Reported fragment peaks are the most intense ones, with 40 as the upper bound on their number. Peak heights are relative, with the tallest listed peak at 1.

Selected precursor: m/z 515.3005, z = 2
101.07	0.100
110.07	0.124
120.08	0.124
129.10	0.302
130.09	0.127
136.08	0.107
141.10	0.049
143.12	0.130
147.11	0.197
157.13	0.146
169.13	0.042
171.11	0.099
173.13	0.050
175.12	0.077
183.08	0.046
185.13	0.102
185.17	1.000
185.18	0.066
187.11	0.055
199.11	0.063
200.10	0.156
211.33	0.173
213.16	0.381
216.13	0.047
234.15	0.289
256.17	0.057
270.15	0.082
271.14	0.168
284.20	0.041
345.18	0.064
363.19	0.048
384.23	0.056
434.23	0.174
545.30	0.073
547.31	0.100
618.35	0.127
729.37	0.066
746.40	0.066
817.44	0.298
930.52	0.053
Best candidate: VLAQAIAESK - near certain, 99%
Modified residues: none | Theoretical neutral mass: 1028.5866 Da | Precursor error: -0.2 ppm | Bond coverage: 9 of 9 | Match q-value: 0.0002 | Measured neutral mass: 1028.586 Da
Fragment annotation:
101.07	0.100 [Q immonium]
110.07	0.124 [unknown]
120.08	0.124 [unknown]
129.10	0.302 [y1-H2O]
130.09	0.127 [y1-NH3]
136.08	0.107 [unknown]
141.10	0.049 [unknown]
143.12	0.130 [unknown]
147.11	0.197 [y1]
157.13	0.146 [internal-LA-CO]
169.13	0.042 [unknown]
171.11	0.099 [unknown]
173.13	0.050 [unknown]
175.12	0.077 [unknown]
183.08	0.046 [unknown]
185.13	0.102 [internal-LA]
185.17	1.000 [a2]
185.18	0.066 [unknown]
187.11	0.055 [unknown]
199.11	0.063 [unknown]
200.10	0.156 [internal-AQ]
211.33	0.173 [unknown]
213.16	0.381 [b2]
216.13	0.047 [y2-H2O]
234.15	0.289 [y2]
256.17	0.057 [internal-AIA]
270.15	0.082 [unknown]
271.14	0.168 [internal-AQA]
284.20	0.041 [b3]
345.18	0.064 [y3-H2O]
363.19	0.048 [y3]
384.23	0.056 [internal-LAQA]
434.23	0.174 [y4]
545.30	0.073 [unknown]
547.31	0.100 [y5]
618.35	0.127 [y6]
729.37	0.066 [y7-NH3]
746.40	0.066 [y7]
817.44	0.298 [y8]
930.52	0.053 [y9]

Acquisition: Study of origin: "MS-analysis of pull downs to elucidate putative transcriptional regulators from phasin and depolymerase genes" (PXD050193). The sample originates from Cupriavidus necator H16. Recorded for this sample: strain: Re2058/pCB113 (derived from H16); material: promoter pull-down eluate from crude protein extract; medium: mineral salts medium with canola oil and urea; treatment: promoter DNA pull-down. Digest: trypsin. Mass spectrometer: Q Exactive HF. Where isotope peaks gave a fragment's charge, it was converted to its singly charged m/z.